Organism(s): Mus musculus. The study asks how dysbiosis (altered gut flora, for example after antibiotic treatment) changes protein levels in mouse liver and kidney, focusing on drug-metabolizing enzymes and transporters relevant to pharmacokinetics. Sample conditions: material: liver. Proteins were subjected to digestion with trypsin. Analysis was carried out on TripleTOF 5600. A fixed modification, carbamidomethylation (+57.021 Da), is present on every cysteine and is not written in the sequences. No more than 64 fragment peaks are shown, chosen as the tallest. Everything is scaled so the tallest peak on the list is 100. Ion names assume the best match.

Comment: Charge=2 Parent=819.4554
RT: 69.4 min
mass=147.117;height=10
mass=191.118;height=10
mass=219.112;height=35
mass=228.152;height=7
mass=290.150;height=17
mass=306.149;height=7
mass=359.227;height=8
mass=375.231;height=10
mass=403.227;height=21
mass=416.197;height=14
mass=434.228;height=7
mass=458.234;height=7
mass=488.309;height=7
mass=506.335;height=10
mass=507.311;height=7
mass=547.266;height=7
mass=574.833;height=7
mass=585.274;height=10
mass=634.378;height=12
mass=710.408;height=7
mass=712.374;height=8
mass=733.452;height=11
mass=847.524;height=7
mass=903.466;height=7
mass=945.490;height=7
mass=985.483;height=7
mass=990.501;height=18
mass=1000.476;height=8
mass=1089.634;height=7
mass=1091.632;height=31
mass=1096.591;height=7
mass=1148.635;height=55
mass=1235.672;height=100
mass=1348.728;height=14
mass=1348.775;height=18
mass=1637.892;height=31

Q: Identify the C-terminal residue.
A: Lysine, i.e. K.

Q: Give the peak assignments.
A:
y11: 1235.672
y10: 1148.635
b2: 219.112
y9: 1091.632
precursor: 1637.892
b4: 403.227
y12: 1348.775
b3: 290.150
y6: 733.452
y4: 506.335
a2: 191.118
y10^2+: 574.833
y13^2+: 710.408

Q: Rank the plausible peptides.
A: AFAISGPFNVQFLVK (confidence 99%)